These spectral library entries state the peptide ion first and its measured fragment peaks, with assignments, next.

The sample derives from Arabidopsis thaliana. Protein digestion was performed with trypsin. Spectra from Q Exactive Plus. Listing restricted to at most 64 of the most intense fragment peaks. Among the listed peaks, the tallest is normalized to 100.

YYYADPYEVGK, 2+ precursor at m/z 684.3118
101.071 7
102.055 3 immonium E
110.071 10
119.049 4
120.081 10
129.102 12 y1-H2O
130.065 22
130.087 5 y1-NH3
136.075 100 immonium Y
143.118 3
147.113 8 y1
159.091 26
170.060 4
173.128 4
175.119 14
186.087 7
186.123 4 y2-H2O
187.087 4
201.123 7
204.134 5 y2
215.138 5
225.043 6
228.135 5
235.144 5
239.095 8
246.155 9
249.160 3
261.122 4
273.120 3
299.061 5
299.138 51 a2
303.201 4 y3
327.132 16 b2
355.068 13
359.028 25
385.254 4
390.164 6 int(PYE)
393.151 3
429.090 16
489.234 5 int(PYEV)
503.254 7
505.193 3 int(DPYE)
513.349 5
551.226 4
560.278 44
634.271 4
652.267 4
659.345 18
692.360 32 y6
727.410 6
735.300 5
738.302 3
739.294 3
754.320 3
807.385 7 y7
822.403 10
838.360 4
878.414 8 y8
899.456 5
940.363 5
941.348 4
1041.490 16 y9
1091.561 4
1211.497 4
Certainty: 99%

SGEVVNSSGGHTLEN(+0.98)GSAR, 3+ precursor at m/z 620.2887
129.102 15
130.050 7
145.061 34 b2
147.113 6
171.149 10 int(VV-CO)
175.090 9
175.119 13 y1
183.113 6
187.071 11 int(GE)
191.117 6
199.143 6 int(VV)
201.123 6 int(EV-CO)
202.082 9 int(NS)
219.113 7
229.119 11 int(EV)
246.109 12 a3
274.103 100 b3
274.132 7
286.138 6 int(GEV)
296.188 5
327.166 4
335.677 5
345.177 14 a4
348.155 9
355.160 6 b4-H2O
373.172 29 b4
390.159 5
390.208 39 y4
472.243 6 b5
484.231 5 y9-H2O 2+
493.236 7 y9 2+
505.237 23 y5
550.255 8 y11 2+
573.297 7
580.809 6
593.780 10 y12 2+
594.273 7
611.288 5
628.287 8 y13-H2O 2+
634.276 16 y6
637.290 28 y13 2+
641.255 16
642.267 5
670.351 12
685.309 12 y14-H2O 2+
685.801 13 y14-NH3 2+
694.314 47 y14 2+
729.844 12
734.841 12 y15-H2O 2+
735.336 15 b15 2+
743.845 44 y15 2+
747.363 27 y7
778.318 10
793.381 11 y16 2+
848.408 34 y8
964.449 5
985.472 6 y9
998.443 5
1067.569 5
1068.551 5
1099.514 12 y11
1100.537 6
1187.540 5
1273.586 5 y13
Certainty: 99%